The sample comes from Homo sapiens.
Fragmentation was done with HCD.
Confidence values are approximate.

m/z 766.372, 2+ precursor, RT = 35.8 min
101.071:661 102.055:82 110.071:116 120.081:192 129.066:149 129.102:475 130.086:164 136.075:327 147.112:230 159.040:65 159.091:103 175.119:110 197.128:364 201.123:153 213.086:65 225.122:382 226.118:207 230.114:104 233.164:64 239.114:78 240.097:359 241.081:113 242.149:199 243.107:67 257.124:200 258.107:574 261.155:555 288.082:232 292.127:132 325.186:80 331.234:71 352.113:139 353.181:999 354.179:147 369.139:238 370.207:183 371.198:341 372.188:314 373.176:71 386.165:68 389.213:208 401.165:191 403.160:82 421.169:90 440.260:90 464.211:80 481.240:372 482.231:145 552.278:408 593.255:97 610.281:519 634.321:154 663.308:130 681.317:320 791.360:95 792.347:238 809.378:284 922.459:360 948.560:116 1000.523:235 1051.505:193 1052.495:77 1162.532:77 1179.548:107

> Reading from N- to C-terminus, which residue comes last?
K, that is, lysine.

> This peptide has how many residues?
12 residues.

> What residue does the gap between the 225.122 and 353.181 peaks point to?
It works out to 128.059, which fits glutamine (Q) (residue mass 128.059).

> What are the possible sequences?
1. [Gln->pyro-Glu]-QLQQELQEYQNK | 0.99

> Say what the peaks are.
{"y1": 147.112, "y2": 261.155, "y3": 389.213, "y4": 552.278, "y5": 681.317, "y6": 809.378, "y7": 922.459, "y8": 1051.505, "y9": 1179.548, "b2": 225.122, "b3": 353.181, "b4": 481.240, "b5": 610.281, "y1-18": 129.102, "y1-17": 130.086, "y3-17": 372.188, "y5-18": 663.308, "y6-18": 791.360, "y6-17": 792.347, "y9-17": 1162.532, "b4-17": 464.211, "b5-17": 593.255, "a2": 197.128, "a3": 325.186, "int(QE-28)": 230.114, "int(QE-18)": 240.097, "int(LQ)": 242.149, "int(QN)": 243.107, "int(QQ)": 257.124, "int(QE)": 258.107, "int(YQ)": 292.127, "int(LQQ)": 370.207, "int(QQE)": 386.165, "int(QEY-18)": 403.160, "int(QEY)": 421.169, "imm. Q": 101.071, "imm. E": 102.055, "imm. Y": 136.075}